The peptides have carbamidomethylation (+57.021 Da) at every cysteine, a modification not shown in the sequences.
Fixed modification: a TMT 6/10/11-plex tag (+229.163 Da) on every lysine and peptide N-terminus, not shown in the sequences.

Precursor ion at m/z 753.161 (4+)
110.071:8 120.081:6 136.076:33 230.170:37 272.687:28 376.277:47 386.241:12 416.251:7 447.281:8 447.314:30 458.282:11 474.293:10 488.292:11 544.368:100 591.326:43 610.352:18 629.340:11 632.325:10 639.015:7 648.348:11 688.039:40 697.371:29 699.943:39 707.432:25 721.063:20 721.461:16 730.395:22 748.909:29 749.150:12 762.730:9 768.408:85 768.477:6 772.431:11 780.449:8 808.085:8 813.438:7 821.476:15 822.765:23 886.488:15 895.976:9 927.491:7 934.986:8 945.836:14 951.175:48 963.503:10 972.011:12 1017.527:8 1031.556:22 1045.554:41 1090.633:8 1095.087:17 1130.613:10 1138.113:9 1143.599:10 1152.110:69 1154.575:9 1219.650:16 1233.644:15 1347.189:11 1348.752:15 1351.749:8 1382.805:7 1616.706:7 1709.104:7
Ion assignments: 376.28: y1 +K | 447.31: y2 +A | 544.37: y3 +P | 272.69: y3^2 | 707.43: y4 +Y | 821.48: y5 +N | 895.98: y14^2 | 458.28: b2 +EV | 488.29: b4^2 +KC | 610.35: b6^2 +PF | 780.45: b9^2 +PSR | 886.49: b11^2 +PD | 591.33: b11^3 | 629.34: b12^3 +N | 972.01: b13^2 +G | 648.35: b13^3 | 1045.55: b14^2 +F | 697.37: b14^3 | 1095.09: b15^2 +V | 730.40: b15^3 | 1152.11: b16^2 +N | 768.41: b16^3 | 1233.64: b17^2 +Y | 822.77: b17^3 | 934.99: b12-17^2 | 963.50: b13-17^2 | 1143.60: b16-17^2 | 748.91: parent-17^4 | 120.08: immonium F | 136.08: immonium Y | 230.17: whole tag
Best match: EVKCPFPSRPDNGFVNYPAK
Confidence in the match: 99%
Runners-up: -
Explained intensity: 66% | Cleavages seen: 13 of 19 | Protein match: Beta-2-glycoprotein 1 (APOH, A0ABI7X0V5) | Protein's organism: Felis catus | Neutral mass: 3008.615 Da

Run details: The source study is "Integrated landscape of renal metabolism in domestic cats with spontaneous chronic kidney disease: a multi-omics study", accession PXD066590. The analysed material came from Felis catus. The sample: material: kidney medulla. Digestion protease: trypsin. Data were collected on Orbitrap Fusion Lumos.